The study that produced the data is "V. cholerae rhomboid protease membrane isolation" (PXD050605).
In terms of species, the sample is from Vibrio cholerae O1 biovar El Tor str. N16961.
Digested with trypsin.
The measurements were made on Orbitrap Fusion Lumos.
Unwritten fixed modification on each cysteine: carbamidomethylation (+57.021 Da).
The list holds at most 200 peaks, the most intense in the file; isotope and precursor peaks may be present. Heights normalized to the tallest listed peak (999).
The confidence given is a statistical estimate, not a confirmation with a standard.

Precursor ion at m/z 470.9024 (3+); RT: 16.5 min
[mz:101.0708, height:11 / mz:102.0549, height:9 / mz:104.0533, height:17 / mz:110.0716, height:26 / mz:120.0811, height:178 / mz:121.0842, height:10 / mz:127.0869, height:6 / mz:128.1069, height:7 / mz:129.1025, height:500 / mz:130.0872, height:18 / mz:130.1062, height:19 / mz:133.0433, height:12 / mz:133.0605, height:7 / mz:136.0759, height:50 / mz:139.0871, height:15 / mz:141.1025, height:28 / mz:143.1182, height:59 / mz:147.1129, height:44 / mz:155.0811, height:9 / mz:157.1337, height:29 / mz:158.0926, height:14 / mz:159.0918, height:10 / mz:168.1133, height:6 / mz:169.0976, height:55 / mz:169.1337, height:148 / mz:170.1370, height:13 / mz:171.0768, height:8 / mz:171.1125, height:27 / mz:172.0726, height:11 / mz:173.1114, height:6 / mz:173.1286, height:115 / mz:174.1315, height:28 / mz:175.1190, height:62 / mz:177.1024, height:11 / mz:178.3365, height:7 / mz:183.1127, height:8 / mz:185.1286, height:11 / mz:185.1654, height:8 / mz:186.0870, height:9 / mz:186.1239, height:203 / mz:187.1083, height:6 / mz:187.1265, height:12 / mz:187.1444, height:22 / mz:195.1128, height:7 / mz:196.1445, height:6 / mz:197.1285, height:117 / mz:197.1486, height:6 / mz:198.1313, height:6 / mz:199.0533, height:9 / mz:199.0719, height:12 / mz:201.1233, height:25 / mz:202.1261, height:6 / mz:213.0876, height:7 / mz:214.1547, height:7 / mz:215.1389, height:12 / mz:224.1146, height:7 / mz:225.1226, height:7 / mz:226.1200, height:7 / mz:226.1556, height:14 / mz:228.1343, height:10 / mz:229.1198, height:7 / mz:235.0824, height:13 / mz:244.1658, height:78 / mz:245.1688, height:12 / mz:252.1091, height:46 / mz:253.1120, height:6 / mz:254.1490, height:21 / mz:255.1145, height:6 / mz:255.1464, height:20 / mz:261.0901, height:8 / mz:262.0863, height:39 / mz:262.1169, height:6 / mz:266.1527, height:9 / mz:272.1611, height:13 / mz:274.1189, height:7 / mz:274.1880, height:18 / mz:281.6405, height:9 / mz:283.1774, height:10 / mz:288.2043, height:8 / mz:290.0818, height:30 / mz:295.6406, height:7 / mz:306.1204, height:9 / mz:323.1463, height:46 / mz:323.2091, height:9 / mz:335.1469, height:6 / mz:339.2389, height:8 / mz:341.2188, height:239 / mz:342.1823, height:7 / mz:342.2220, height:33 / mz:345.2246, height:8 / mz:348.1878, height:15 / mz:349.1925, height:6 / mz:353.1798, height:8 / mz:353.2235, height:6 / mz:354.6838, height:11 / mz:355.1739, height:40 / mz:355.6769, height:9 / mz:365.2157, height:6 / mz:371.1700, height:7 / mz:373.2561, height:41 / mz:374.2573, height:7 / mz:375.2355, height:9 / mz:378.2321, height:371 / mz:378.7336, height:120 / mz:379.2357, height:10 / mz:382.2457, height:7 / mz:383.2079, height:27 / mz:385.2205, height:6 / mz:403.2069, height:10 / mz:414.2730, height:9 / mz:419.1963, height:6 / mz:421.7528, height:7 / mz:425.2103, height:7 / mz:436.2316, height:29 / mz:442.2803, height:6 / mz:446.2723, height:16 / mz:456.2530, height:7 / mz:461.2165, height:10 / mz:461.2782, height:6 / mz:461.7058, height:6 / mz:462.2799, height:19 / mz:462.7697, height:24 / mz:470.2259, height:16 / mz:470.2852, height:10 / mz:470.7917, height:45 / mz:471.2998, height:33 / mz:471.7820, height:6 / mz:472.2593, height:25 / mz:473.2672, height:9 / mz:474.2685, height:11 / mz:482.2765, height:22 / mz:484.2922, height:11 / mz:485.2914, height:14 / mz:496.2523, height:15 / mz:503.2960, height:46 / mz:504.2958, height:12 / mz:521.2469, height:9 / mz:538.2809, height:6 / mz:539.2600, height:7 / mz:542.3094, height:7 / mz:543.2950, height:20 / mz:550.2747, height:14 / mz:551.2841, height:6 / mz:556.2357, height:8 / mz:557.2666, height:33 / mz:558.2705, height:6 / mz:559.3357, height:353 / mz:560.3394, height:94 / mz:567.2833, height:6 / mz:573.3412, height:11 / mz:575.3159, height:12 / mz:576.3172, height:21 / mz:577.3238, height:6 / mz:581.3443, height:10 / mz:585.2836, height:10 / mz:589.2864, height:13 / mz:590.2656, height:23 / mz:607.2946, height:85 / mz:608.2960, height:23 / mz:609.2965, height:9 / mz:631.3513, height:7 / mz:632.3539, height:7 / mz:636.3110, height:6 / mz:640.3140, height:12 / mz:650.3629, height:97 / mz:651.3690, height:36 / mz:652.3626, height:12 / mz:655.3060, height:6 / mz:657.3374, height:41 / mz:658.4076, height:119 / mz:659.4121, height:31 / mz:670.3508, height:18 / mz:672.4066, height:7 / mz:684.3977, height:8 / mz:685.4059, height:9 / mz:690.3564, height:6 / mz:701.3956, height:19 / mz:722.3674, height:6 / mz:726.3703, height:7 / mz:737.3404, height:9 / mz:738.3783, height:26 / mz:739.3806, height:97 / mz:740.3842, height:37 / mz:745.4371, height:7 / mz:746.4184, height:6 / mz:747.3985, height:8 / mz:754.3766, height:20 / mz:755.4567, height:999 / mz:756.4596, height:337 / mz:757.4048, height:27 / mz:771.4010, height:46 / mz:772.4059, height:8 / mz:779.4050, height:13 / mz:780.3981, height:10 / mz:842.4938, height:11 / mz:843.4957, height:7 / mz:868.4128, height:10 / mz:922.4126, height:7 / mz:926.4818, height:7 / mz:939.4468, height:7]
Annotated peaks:
ion	m/z
imm. M	104.0533
imm. H	110.0716
imm. F	120.0811
imm. F iso1	121.0842
y1-H2O	129.1025
y1-NH3	130.0872
y1-H2O iso1	130.1062
y1	147.1129
y3^2	171.1125
a2	224.1146
y2-H2O	226.1556
b2-NH3	235.0824
y2	244.1658
y2 iso1	245.1688
b2	252.1091
b2 iso1	253.1120
b6-NH3^2	295.6406
b3-NH3	306.1204
b3	323.1463
y3-H2O	323.2091
y3	341.2188
y3 iso1	342.2220
b4	436.2316
b9-H2O^2	461.2165
b9-NH3^2	461.7058
y5	543.2950
b5	550.2747
b6-H2O	589.2864
b6-NH3	590.2656
b6	607.2946
b6 iso1	608.2960
b6 iso2	609.2965
y6-NH3	640.3140
y6	657.3374
b7-NH3	737.3404
b8	868.4128
b9-NH3	922.4126
b9	939.4468
ID: NHALNGFNAMPPK
Est. probability: 99%
Modifications: none | Formula: C62H95N19O17S | Explained intensity: 24% | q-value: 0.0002 | Protein: Cytochrome c5 (VC_0168, Q9KVH8) | Taxon: Vibrio cholerae | Precursor neutral mass: 1409.685 Da | Order not fixed by the main ion series: N1-H2
Likely co-fragmented peptide: GKPVWVVR, charge 2, m/z 470.79; its peaks: y1 175.1190, b2 186.1239, y2 274.1880, b3 283.1774, y3 373.2561, b4 382.2457, y4 559.3357, y5 658.4076, y6 755.4567